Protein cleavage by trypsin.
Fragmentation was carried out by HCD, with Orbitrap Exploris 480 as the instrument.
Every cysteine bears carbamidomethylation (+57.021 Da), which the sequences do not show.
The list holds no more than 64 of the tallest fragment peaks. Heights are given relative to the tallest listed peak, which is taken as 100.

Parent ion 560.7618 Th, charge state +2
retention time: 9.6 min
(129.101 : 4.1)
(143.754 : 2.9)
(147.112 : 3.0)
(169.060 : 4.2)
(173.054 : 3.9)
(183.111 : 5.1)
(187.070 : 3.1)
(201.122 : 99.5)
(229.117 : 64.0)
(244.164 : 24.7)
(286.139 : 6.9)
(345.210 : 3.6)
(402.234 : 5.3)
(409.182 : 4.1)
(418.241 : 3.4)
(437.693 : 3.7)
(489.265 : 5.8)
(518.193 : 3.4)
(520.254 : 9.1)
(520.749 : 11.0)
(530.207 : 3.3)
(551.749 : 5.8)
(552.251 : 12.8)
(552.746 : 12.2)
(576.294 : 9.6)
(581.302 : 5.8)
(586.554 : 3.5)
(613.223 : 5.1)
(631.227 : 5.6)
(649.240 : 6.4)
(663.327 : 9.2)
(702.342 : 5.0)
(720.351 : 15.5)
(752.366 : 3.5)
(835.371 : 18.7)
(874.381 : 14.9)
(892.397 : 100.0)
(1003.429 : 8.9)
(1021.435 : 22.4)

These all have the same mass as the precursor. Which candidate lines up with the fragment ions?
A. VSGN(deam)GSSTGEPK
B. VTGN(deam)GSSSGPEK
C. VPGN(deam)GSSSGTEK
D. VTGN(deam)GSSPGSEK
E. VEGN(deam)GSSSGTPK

E; VEGN(deam)GSSSGTPK.

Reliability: 99%
Identified fragments: y1 +K (147.11), y2 +P (244.16), y3 +T (345.21), y4 +G (402.23), y5 +S (489.27), y6 +S (576.29), y7 +S (663.33), y8 +G (720.35), y9 +N(deam) (835.37), y10 +G (892.40), y11 +E (1021.44), b2 +VE (229.12), b3 +G (286.14), y1-H2O (129.10), y8-H2O (702.34), y9-H2O++ (409.18), y10-H2O (874.38), y10-H2O++ (437.69), y11-H2O (1003.43), a2 (201.12), p-H2O++ (551.75), internal EG-H2O (169.06), internal GN(deam) (173.05), internal EG (187.07)